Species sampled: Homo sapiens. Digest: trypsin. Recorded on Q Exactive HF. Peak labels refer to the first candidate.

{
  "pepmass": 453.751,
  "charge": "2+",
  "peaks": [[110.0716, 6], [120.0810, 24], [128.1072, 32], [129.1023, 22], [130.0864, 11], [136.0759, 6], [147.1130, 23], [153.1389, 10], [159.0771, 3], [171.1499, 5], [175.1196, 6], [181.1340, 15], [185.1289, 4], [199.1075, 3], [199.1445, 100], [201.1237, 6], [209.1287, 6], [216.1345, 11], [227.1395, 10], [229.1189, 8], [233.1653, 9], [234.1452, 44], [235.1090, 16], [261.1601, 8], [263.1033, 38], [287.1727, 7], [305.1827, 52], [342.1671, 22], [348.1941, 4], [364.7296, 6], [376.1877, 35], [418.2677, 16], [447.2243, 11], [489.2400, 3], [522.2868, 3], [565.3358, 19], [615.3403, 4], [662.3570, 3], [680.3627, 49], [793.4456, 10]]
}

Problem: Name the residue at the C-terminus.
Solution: Lysine, i.e. K.

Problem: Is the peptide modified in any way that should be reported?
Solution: Yes, it is modified: acetylation on the N-terminus.

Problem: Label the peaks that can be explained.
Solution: 120.0810 = imm F, 129.1023 = y1-H2O, 130.0864 = y1-NH3, 147.1130 = y1, 159.0771 = internal-AS, 185.1289 = internal-IA, 199.1445 = a2, 201.1237 = y4-NH3^2, 209.1287 = b2-H2O, 216.1345 = y2-H2O, 227.1395 = b2, 229.1189 = internal-LD, 233.1653 = internal-FI-CO, 234.1452 = y2, 235.1090 = internal-DF-CO, 261.1601 = internal-FI, 263.1033 = internal-DF, 287.1727 = y3-H2O, 305.1827 = y3, 342.1671 = b3, 376.1877 = internal-LDF, 418.2677 = y4, 447.2243 = internal-DFIA, 489.2400 = b4, 565.3358 = y5, 662.3570 = y6-H2O, 680.3627 = y6, 793.4456 = y7

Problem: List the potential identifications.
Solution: [+42.0106]-ALDFIASK
Probability correct: 90%
Next best: none in contention

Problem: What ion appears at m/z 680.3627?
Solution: The peak at m/z 680.3627 comes from y6, that is, the last 6 residues (DFIASK), charge 1+.